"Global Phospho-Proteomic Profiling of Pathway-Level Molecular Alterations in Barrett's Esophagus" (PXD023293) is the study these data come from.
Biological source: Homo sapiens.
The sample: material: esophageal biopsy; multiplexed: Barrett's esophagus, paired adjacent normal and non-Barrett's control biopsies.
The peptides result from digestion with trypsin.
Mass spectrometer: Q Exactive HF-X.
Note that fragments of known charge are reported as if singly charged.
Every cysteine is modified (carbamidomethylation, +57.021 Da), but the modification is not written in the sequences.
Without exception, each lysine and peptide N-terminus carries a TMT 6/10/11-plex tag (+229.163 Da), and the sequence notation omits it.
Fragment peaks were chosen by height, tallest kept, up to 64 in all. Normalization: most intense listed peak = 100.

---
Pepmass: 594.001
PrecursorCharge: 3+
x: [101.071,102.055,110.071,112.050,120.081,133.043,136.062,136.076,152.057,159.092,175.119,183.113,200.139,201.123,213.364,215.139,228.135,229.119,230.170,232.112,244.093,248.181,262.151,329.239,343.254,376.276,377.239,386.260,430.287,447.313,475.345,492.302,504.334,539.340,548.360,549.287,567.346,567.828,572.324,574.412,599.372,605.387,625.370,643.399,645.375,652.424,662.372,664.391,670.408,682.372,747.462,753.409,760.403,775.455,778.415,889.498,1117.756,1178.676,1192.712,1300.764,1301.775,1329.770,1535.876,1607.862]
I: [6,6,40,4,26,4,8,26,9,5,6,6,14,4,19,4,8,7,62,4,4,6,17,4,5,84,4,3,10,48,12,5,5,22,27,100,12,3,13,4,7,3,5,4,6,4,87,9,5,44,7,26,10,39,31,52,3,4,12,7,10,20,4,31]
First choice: FGDLLNIDDTAK (99%)
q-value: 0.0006
Precursor neutral mass: 1778.981 Da
Annotation: 549.287 -> b3, 662.372 -> b4, 376.276 -> y1, 230.170 -> intact tag, 889.498 -> b6, 447.313 -> y2, 775.455 -> b5, 778.415 -> y5, 548.360 -> y3, 120.081 -> imm(F), 200.139 -> int(LN-28), 760.403 -> y5-18, 430.287 -> y2-17, 228.135 -> int(LN), 747.462 -> a5, 229.119 -> int(DL), 645.375 -> y4-18, 201.123 -> int(DL-28), 377.239 -> b1